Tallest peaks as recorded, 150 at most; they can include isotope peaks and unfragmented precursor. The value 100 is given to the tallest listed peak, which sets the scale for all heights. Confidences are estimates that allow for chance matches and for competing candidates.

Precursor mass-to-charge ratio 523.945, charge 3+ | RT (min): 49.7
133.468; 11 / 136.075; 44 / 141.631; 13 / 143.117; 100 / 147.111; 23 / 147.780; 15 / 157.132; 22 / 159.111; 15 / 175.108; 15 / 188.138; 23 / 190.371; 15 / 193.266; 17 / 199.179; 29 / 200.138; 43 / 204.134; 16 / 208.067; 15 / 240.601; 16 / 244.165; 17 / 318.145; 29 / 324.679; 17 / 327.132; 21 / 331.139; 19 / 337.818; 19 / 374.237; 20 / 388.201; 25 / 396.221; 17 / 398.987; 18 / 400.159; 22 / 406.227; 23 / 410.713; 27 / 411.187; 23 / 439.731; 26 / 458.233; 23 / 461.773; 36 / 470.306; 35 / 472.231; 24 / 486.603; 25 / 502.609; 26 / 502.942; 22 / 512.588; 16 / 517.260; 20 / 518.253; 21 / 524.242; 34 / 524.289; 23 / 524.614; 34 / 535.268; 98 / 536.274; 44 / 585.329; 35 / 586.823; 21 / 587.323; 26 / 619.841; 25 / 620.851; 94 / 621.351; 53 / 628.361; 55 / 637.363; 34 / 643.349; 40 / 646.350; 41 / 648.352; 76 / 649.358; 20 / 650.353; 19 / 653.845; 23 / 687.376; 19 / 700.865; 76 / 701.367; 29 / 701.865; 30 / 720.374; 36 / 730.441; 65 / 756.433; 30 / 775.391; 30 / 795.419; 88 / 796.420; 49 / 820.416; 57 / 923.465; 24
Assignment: AKELSVM[+15.9949]FIETSAK
Certainty: very strong
Calculated monoisotopic mass: 1568.8120 Da | Bond coverage: 7 of 13 | Species: Homo sapiens | Measured neutral mass: 1568.813 Da
Ions assigned: 535.268 = y5; 795.419 = y7; 648.352 = y6; 628.361 = b6; 796.420 = y7 isotope; 536.274 = y5 isotope; 200.138 = b2; 775.391 = b7; 502.609 = precursor-CH4SO^3; 388.201 = b7^2; 147.111 = y1; 406.227 = y4; 502.942 = precursor-CH4SO^3 isotope; 517.260 = y5-H2O; 649.358 = y6 isotope; 324.679 = y6^2

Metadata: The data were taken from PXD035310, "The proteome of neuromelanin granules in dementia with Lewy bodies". The material is from Homo sapiens. Protease for the digest: trypsin. Acquisition details: instrument Orbitrap Fusion Lumos, fragmentation HCD.